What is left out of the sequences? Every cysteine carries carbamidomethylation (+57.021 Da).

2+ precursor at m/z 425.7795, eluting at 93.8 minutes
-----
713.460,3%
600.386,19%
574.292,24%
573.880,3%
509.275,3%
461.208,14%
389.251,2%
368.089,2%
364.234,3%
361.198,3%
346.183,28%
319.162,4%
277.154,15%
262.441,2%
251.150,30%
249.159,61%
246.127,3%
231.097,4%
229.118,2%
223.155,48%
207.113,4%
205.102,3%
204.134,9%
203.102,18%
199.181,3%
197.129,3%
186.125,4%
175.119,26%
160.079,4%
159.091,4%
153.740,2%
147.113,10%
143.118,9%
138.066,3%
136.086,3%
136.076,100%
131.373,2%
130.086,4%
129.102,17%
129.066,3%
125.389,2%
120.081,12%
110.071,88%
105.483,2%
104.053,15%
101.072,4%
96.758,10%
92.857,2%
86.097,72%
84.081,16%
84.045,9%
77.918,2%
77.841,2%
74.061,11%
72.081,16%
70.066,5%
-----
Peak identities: 147.113 -> y1 +K | 204.134 -> y2 +G | 251.150 -> b2 +HL | 364.234 -> b3 +I | 129.102 -> y1-H2O | 130.086 -> y1-NH3 | 186.125 -> y2-H2O | 223.155 -> a2 | 72.081 -> imm(V) | 84.081 -> imm(K-NH3) | 86.097 -> imm(L/I) | 110.071 -> imm(H)
Candidate sequences: {"HLIVLAGK": "90%"}
Formula: C40H71N11O9; Theoretical neutral mass: 849.5436 Da; Precursor mass error: +1.0 ppm; Bonds covered: 4 of 7; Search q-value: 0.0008; Order taken from the database: H1-L2, V4-A6

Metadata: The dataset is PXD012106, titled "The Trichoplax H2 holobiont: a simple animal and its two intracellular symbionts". Organism of origin: Trichoplax sp. H2. Conditions of this sample: material: whole animals. Proteolysis was carried out with trypsin. Fragment spectra were generated by HCD and measured on Q Exactive.